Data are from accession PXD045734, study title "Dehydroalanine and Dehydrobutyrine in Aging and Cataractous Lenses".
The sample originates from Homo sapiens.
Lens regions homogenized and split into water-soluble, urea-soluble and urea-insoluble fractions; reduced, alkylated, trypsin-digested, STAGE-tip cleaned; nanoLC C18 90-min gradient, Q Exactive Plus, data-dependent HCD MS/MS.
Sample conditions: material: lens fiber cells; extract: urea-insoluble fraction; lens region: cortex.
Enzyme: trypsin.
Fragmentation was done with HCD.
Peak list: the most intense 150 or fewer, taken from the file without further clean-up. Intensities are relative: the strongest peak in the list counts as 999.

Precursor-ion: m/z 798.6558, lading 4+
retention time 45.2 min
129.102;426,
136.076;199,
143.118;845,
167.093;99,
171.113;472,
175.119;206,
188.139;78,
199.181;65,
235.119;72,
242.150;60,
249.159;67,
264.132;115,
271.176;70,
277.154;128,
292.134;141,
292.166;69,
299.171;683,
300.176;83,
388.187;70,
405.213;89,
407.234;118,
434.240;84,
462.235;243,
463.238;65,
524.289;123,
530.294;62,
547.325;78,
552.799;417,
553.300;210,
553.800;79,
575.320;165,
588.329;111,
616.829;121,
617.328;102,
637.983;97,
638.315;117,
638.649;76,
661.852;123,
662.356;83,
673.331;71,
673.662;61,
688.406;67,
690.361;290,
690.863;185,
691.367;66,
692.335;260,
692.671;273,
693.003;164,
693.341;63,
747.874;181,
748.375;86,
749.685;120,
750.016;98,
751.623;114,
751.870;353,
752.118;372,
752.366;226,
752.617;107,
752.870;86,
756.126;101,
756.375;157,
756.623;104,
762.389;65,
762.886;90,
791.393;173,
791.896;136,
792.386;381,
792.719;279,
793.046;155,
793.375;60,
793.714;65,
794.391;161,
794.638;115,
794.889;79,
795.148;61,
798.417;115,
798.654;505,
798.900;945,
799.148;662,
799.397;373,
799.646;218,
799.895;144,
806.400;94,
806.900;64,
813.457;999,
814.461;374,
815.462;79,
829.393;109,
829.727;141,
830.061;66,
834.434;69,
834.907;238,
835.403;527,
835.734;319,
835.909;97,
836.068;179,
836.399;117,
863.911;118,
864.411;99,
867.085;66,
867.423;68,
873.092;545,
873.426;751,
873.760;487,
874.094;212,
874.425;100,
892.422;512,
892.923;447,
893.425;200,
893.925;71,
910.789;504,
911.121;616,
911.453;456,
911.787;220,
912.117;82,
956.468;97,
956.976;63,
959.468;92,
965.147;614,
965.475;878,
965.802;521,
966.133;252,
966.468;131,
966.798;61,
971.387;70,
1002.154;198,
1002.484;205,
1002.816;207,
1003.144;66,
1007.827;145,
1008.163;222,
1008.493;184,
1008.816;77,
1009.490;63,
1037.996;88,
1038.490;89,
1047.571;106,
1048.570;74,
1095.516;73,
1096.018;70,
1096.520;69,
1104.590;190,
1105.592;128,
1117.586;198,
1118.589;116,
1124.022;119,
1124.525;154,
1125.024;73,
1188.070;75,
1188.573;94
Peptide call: GLQYLLEKGDYKDSSDFGAPH[+57.0215]PQVQSVR (90%)
Elemental formula: C141H215N39O46 | Theoretical neutral mass: 3190.5683 Da | Precursor mass error: +8.1 ppm | From protein: Beta-crystallin B2 (CRYBB2, P43320) | Position in protein: 161-188 | Organism: Homo sapiens | Measured neutral mass: 3190.594 Da | Residues the ladder does not order: G1-L2, G18-A19, P20-H21, P22-V27
What each peak is: y1 +R = 175.119; y7 = 813.457; y7^2+ = 407.234; y9 +PH[+57.0215] = 1104.590; y9^2+ = 552.799; y11^2+ +GA = 616.829; y12^2+ +F = 690.361; y13^2+ +D = 747.874; y14^2+ +S = 791.393; y15^2+ +S = 834.907; y16^2+ +D = 892.422; y17^2+ +K = 956.468; y17^3+ = 637.983; y18^2+ +Y = 1037.996; y18^3+ = 692.335; y19^2+ +D = 1095.516; y20^2+ +G = 1124.022; y20^3+ = 749.685; y21^2+ +K = 1188.070; y21^3+ = 792.386; y22^3+ +E = 835.403; y23^3+ +L = 873.092; y24^3+ +L = 910.789; y25^3+ +Y = 965.147; y26^3+ +Q = 1007.827; y26^4+ = 756.126; b2 +GL = 171.113; b3 +Q = 299.171; b4 +Y = 462.235; b5 +L = 575.320; b6 +L = 688.406; b10 = 1117.586; b13^2+ +YKD = 762.389; a2 = 143.118; a3 = 271.176; a4 = 434.240; a5 = 547.325; p-17^4+ = 794.391; p^4+ = 798.654; int LQ = 242.150; int YL-28 = 249.159; int YL = 277.154; int YK = 292.166; int LQY = 405.213; Imm-Y = 136.076; b3 isotope = 300.176; b4 isotope = 463.238; y9^2+ isotope = 553.300; y9^2+ 2nd isotope = 553.800; y11^2+ isotope = 617.328; y17^3+ isotope = 638.315; y17^3+ 2nd isotope = 638.649; y12^2+ isotope = 690.863; y12^2+ 2nd isotope = 691.367; y18^3+ isotope = 692.671; y18^3+ 2nd isotope = 693.003; y18^3+ 3rd isotope = 693.341; y13^2+ isotope = 748.375; y20^3+ isotope = 750.016; y26^4+ isotope = 756.375; y26^4+ 2nd isotope = 756.623; b13^2+ isotope = 762.886; y14^2+ isotope = 791.896; y21^3+ isotope = 792.719; p-17^4+ isotope = 794.638; p-17^4+ 2nd isotope = 794.889; p^4+ isotope = 798.900; p^4+ 2nd isotope = 799.148; p^4+ 3rd isotope = 799.397; y7 isotope = 814.461; y7 2nd isotope = 815.462; y22^3+ isotope = 835.734; y22^3+ 2nd isotope = 836.068; y22^3+ 3rd isotope = 836.399; y23^3+ isotope = 873.426; y23^3+ 2nd isotope = 873.760; y23^3+ 3rd isotope = 874.094; y16^2+ isotope = 892.923; y16^2+ 2nd isotope = 893.425; y16^2+ 3rd isotope = 893.925; y24^3+ isotope = 911.121; y24^3+ 2nd isotope = 911.453; y24^3+ 3rd isotope = 911.787; y17^2+ isotope = 956.976; y25^3+ isotope = 965.475; y25^3+ 2nd isotope = 965.802; y25^3+ 3rd isotope = 966.133; y26^3+ isotope = 1008.163; y26^3+ 2nd isotope = 1008.493; y18^2+ isotope = 1038.490; y19^2+ isotope = 1096.018; y19^2+ 2nd isotope = 1096.520; y9 isotope = 1105.592; b10 isotope = 1118.589; y20^2+ isotope = 1124.525; y20^2+ 2nd isotope = 1125.024; y21^2+ isotope = 1188.573